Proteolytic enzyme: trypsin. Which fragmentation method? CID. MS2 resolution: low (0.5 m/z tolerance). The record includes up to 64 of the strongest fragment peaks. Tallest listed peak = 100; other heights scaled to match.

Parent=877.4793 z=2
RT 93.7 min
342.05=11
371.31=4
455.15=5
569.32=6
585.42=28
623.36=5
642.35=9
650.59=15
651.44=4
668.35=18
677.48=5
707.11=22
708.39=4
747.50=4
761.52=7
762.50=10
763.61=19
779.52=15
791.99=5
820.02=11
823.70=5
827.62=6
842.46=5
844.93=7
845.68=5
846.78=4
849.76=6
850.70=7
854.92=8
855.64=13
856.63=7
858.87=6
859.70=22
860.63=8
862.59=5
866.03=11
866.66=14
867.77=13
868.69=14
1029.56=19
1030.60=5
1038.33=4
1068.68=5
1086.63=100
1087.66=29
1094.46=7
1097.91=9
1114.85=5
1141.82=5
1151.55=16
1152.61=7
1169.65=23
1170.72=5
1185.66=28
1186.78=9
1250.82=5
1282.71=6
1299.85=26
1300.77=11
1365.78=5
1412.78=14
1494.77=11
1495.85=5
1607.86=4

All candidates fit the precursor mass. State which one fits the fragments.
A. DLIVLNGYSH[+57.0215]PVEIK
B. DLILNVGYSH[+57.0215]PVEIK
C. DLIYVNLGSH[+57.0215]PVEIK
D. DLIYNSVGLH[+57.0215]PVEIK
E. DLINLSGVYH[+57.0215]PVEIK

Selected: B, DLILNVGYSH[+57.0215]PVEIK.

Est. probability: 0.90
Assignments: 1086.63 -> y9, 1087.66 -> y9 M+1, 585.42 -> y5, 1185.66 -> y10, 1299.85 -> y11, 1169.65 -> b10, 707.11 -> y12^2, 763.61 -> y13^2, 1029.56 -> y8, 668.35 -> b6, 1151.55 -> b10-H2O, 650.59 -> y11^2, 779.52 -> y6, 866.66 -> y7, 1412.78 -> y12, 868.69 -> precursor-H2O^2, 820.02 -> y14^2, 1494.77 -> b13, 1300.77 -> y11 M+1, 762.50 -> y6-NH3, 1186.78 -> y10 M+1, 761.52 -> y6-H2O, 1282.71 -> y11-NH3, 569.32 -> b5, 1365.78 -> b12, 1495.85 -> b13 M+1, 1170.72 -> b10 M+1, 1030.60 -> y8 M+1, 1068.68 -> y9-H2O, 371.31 -> y3-H2O, 1607.86 -> b14, 708.39 -> b7-NH3